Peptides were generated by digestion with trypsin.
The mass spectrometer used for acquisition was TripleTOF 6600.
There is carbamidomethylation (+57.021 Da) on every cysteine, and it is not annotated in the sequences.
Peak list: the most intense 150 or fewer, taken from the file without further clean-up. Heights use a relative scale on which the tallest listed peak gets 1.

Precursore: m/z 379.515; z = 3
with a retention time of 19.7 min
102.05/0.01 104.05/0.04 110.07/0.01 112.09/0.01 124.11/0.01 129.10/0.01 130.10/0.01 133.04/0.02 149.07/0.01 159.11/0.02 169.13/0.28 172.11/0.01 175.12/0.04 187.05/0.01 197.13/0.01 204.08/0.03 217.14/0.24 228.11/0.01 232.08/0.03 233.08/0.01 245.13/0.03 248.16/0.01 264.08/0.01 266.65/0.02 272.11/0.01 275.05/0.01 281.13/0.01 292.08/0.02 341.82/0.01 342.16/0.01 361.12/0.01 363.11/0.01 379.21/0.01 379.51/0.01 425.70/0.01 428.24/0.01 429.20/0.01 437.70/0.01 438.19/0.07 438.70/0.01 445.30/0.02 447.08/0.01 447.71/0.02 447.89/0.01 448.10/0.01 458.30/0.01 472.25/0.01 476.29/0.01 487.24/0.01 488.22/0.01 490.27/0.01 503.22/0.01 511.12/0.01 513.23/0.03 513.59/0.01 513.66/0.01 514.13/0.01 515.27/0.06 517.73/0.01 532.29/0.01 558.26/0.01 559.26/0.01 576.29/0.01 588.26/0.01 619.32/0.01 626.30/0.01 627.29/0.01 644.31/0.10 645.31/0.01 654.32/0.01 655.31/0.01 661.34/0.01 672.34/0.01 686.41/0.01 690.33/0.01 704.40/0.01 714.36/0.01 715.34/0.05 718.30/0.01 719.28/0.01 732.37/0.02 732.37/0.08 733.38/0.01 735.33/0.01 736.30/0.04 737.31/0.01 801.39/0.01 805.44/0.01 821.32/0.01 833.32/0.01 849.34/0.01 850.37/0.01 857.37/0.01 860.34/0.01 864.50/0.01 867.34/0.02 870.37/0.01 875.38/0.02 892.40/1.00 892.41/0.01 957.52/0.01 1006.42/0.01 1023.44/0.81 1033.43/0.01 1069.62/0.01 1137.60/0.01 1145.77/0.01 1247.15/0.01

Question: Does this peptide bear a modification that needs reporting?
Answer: None to report.

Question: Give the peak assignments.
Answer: 892.40: y7 | 1023.44: y8 | 217.14: a2 | 644.31: y5-NH3 | 732.37: y6 | 438.19: y7-NH3++ | 515.27: y4-NH3 | 715.34: y6-NH3 | 104.05: immonium M | 175.12: y1 | 232.08: internal-CA | 245.13: b2 | 204.08: internal-CA-CO | 133.04: immonium C(cam) | 292.08: internal-MC | 875.38: y7-NH3 | 266.65: y4++ | 532.29: y4 | 1006.42: y8-NH3 | 437.70: y7-H2O++ | 112.09: immonium R-NH3 | 361.12: internal-CAE | 428.24: y3-NH3 | 503.22: y8-H2O++ | 438.70: y7-NH3++ 13C | 363.11: internal-MCA | 661.34: y5 | 264.08: internal-MC-CO | 341.82: y8+++ | 102.05: immonium E | 379.51: precursor+++ | 714.36: y6-H2O | 733.38: y6 13C | 233.08: internal-CA 13C

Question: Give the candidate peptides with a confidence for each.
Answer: LMCAESNRR
Conf.: 99%